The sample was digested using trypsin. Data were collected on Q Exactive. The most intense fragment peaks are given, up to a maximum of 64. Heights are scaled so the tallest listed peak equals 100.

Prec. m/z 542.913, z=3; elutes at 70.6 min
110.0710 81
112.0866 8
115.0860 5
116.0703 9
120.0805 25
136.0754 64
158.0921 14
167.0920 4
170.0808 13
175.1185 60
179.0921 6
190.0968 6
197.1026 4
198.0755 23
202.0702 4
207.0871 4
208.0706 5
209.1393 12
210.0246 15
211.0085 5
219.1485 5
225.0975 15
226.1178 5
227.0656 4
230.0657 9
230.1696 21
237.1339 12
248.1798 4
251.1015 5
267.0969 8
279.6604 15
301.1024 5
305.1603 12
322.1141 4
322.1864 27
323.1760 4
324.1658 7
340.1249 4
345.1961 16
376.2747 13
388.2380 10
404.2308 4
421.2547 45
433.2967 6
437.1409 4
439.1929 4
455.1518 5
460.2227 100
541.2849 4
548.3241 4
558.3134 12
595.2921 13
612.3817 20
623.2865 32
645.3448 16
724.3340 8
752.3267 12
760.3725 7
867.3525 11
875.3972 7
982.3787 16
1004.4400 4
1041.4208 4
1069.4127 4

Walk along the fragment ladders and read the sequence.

For the precursor at m/z 542.913 in charge state 3+, the neutral mass is 1625.717 Da.

y ladder from the C-terminus, baseline water + proton = 19.018:
y1 175.1185: +156.1007 = R
y2 322.1864: +147.0679 = F
y3 421.2547: +99.0683 = V
y4 558.3134: +137.0587 = H
y5 645.3448: +87.0314 = S
y6 760.3725: +115.0277 = D
y7 875.3972: +115.0247 = D
y8 1004.4400: +129.0428 = E
From the final y ion to the whole peptide (MH+): 622.28 = a gap of unknown composition

b series, read from the N-terminus, starting from a proton (1.007):
b1 345.1961: +344.1888 = D with the terminal +229.16
b2 460.2227: +115.0266 = D
b3 623.2865: +163.0638 = Y
b4 752.3267: +129.0402 = E
b5 867.3525: +115.0258 = D
b6 982.3787: +115.0262 = D
b7 1069.4127: +87.0340 = S

The peptide comes out as [+229.1629]-DDYEDDSHVFR, calculated mass 1625.716 Da.

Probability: 0.99
Annotation: immonium H (110.0710) | immonium R-NH3 (112.0866) | immonium F (120.0805) | immonium Y (136.0754) | y(1)-NH3 (158.0921) | y(1) (175.1185) | internal-SH-CO (197.1026) | internal-SH-H2O (207.0871) | internal-HV-CO (209.1393) | internal-SH (225.0975) | tag ion (230.1696) | internal-HV (237.1339) | y(4)^2 (279.6604) | y(2)-NH3 (305.1603) | internal-DSH-H2O (322.1141) | y(2) (322.1864) | y(5)^2 (323.1760) | internal-SHV (324.1658) | internal-DSH (340.1249) | b(1) (345.1961) | y(3)-NH3 (404.2308) | y(3) (421.2547) | internal-DSHV (439.1929) | internal-DDSH (455.1518) | b(2) (460.2227) | y(4)-NH3 (541.2849) | y(4) (558.3134) | a(3) (595.2921) | b(3) (623.2865) | y(5) (645.3448) | a(4) (724.3340) | b(4) (752.3267) | y(6) (760.3725) | b(5) (867.3525) | y(7) (875.3972) | b(6) (982.3787) | y(8) (1004.4400) | a(7) (1041.4208) | b(7) (1069.4127)